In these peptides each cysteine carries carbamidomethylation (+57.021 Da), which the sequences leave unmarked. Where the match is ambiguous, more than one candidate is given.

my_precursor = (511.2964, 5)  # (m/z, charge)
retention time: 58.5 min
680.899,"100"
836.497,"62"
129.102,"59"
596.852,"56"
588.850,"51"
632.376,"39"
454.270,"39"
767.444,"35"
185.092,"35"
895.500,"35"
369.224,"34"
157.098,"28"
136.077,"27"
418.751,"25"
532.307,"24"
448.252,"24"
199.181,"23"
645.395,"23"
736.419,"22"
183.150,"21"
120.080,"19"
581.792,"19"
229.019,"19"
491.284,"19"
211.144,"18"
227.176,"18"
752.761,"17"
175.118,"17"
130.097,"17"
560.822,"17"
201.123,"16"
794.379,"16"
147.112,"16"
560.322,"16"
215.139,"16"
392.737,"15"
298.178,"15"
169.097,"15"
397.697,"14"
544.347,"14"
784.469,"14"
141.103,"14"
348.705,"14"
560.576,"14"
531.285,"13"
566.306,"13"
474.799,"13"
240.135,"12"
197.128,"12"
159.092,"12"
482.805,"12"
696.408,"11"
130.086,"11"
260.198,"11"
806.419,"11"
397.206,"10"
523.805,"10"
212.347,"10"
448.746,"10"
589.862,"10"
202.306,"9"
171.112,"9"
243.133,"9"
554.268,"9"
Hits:
1. SPIPIRVETAQPAVEKPEIKPPR (confidence 90%)
Mods: none
Chemical formula: C115H194N32O33
Precursor mass error: -1.2 ppm
Intensity explained: 40%
Bond coverage: 10 of 22
Organism: Homo sapiens
Order taken from the database: S1-P2, P4-V7, E8-Q11, V14-E15, P17-K20
Ion assignments:
y1	175.118
y3	369.224
y7	836.497
y7²⁺	418.751
y8²⁺	482.805
y10²⁺	596.852
y11²⁺	632.376
y12²⁺	680.899
y12³⁺	454.270
y16²⁺	895.500
b2	185.092
b3	298.178
y13-NH3²⁺	736.419
b10-H2O²⁺	523.805
a2	157.098
int(PAVE)	397.206
int(PIRVET)	696.408

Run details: The material is from Homo sapiens. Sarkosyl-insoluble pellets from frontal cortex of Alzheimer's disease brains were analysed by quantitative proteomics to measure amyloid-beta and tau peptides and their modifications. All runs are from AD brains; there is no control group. Sample details: material: frontal cortex; clinical group: Alzheimer's disease. The peptides come from proteins digested with trypsin. Run on Orbitrap Eclipse, fragmented with HCD.